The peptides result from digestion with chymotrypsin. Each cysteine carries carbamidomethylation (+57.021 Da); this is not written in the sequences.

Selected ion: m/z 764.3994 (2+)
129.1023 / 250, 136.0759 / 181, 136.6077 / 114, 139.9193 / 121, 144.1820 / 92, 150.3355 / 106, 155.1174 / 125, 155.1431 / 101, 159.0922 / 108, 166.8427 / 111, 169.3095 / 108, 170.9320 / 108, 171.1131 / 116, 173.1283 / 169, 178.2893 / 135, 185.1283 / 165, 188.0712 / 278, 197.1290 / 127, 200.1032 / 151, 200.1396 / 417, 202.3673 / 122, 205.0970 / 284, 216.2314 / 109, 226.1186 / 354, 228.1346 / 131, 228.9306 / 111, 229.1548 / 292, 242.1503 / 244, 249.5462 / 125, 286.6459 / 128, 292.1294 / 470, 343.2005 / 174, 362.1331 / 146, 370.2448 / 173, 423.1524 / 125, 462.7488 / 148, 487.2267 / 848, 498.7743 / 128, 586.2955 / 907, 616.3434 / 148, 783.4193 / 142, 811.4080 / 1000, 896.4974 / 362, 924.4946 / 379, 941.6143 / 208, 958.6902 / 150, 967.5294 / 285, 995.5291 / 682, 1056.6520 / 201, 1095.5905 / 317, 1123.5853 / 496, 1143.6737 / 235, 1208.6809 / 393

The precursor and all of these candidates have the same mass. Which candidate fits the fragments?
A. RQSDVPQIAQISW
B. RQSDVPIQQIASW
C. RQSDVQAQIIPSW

Choose A, RQSDVPQIAQISW. Totals of matched b and y ions: 9 for A, 6 for B and 4 for C.

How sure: confident, 99%
Peak identities: imm W = 159.0922; internal-IA = 185.1283; internal-VP = 197.1290; internal-AQ = 200.1032; y1 = 205.0970; internal-PQ = 226.1186; internal-QI = 242.1503; y2 = 292.1294; b8^2 = 462.7488; b4 = 487.2267; b5 = 586.2955; b7 = 811.4080; a8 = 896.4974; b8 = 924.4946; a9 = 967.5294; b9 = 995.5291; a10 = 1095.5905; b10 = 1123.5853